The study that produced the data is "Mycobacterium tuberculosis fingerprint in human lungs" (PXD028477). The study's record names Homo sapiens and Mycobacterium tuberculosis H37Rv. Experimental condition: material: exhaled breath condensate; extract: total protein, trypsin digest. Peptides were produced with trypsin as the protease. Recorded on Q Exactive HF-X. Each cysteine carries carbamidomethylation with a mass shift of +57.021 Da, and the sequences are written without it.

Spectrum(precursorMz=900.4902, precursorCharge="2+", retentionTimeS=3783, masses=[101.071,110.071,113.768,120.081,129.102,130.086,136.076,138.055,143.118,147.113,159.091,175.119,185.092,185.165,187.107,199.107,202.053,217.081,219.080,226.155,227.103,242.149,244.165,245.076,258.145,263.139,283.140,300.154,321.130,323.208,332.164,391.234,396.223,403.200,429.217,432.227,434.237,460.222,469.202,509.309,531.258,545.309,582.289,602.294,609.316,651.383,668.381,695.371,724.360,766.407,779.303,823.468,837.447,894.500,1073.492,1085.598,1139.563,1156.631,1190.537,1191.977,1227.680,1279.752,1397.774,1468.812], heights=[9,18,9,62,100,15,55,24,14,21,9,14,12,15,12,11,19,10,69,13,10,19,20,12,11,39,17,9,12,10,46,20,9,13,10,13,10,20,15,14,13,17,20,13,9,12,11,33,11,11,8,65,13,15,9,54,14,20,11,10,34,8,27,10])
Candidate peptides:
#1 AM[Oxidation]IAGIAAPGQGELLKPF (prob. 99%)
Modifications: oxidation on M2
Molecular formula: C82H134N20O23S
Error: +0.4 ppm
Explained intensity: 43%
Cleavages seen: 9 of 17
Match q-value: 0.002
Identified fragments: 101.071 = imm. Q | 120.081 = imm. F | 219.080 = b2 | 242.149 = internal IAG | 263.139 = y2 | 283.140 = internal PGQ | 300.154 = internal GEL | 332.164 = b3 | 391.234 = y3 | 396.223 = b5-CH4SO | 403.200 = b4 | 432.227 = a5 | 460.222 = b5 | 469.202 = internal PGQGE | 509.309 = b6-CH4SO | 582.289 = internal PGQGEL | 651.383 = b8-CH4SO | 1085.598 = y10 | 1156.631 = y11 | 1227.680 = y12 | 1397.774 = y14 | 1468.812 = y15